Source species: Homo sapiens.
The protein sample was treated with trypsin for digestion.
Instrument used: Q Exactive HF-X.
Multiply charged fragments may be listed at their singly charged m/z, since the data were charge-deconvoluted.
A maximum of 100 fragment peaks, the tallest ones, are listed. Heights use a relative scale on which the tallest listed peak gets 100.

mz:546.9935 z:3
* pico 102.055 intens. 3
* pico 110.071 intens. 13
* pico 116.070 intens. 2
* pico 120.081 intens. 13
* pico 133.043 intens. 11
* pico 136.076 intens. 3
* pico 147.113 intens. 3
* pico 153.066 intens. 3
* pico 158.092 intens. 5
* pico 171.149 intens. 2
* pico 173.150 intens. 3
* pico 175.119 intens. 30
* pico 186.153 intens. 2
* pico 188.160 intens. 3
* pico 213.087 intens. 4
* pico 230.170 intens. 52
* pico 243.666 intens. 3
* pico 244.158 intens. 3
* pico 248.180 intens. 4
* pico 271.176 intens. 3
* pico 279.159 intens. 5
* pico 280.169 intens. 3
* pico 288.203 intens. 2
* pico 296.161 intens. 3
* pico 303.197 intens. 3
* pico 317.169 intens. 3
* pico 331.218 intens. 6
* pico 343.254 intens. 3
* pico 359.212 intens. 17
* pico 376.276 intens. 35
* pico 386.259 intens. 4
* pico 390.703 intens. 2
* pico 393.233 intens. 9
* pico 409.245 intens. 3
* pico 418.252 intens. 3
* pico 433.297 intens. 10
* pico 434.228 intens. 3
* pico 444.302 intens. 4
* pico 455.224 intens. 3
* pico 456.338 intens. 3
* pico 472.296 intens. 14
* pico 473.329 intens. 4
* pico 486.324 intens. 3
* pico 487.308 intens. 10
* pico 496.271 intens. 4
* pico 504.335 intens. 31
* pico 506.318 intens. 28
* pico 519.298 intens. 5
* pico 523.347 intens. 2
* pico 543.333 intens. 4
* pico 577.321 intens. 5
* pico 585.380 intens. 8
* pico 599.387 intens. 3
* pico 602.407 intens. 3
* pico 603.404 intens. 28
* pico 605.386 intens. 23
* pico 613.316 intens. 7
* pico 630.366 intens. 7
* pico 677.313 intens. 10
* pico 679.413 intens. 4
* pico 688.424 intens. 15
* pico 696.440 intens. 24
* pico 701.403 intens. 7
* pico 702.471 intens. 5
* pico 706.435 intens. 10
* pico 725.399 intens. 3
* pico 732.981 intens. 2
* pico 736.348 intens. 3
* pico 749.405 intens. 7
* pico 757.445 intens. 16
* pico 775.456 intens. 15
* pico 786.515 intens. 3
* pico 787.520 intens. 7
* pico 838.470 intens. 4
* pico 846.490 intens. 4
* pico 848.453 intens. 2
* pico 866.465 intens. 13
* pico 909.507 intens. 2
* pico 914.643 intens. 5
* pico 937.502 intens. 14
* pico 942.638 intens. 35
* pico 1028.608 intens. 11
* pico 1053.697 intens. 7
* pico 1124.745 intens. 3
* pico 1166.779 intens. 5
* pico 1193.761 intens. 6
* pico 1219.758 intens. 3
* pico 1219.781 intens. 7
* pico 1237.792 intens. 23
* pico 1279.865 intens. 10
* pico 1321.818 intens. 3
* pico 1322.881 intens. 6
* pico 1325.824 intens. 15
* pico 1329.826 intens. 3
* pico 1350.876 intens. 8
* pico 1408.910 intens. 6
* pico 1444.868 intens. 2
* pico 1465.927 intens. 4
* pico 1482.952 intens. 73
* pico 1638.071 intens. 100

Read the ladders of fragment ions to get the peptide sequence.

Precursor: m/z 546.9935; charge: 3+; neutral mass: 1637.959 Da.

Start at 19.018 (water plus a proton) and follow the y series from the C-terminus:
y1 376.276: +357.258 = K(+229.16)
y2 504.335: +128.059 = Q
y3 603.404: +99.069 = V
y4 702.471: +99.067 = V
From the last y ion to the intact peptide (MH+): 936.49 = an unassigned stretch

b-ion ladder, read starting at the N-terminus, from a single proton (1.007):
b1 393.233: +392.226 = Y with the terminal +229.16
b2 506.318: +113.085 = L/I
b3 605.386: +99.068 = V
b4 706.435: +101.049 = T
b5 866.465: +160.030 = C(+57.02)
b6 937.502: +71.037 = A

Matched to [TMT6plex]-YIVTC[Carbamidomethyl]AVVQK[TMT6plex], 1637.958 Da calc. Caveat: nothing in these steps tells L from I.

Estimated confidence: 99%
Identified fragments: y1 376.276, y2 504.335, y3 603.404, y4 702.471, b1 393.233, b2 506.318, b3 605.386, b4 706.435, b5 866.465, b6 937.502, y2-H2O 486.324, y2-NH3 487.308, y2-NH3++ 244.158, b4-H2O 688.424, b5-H2O 848.453, a5 838.470, a6 909.507, imm(C(cam)) 133.043, imm(Y) 136.076, intact tag 230.170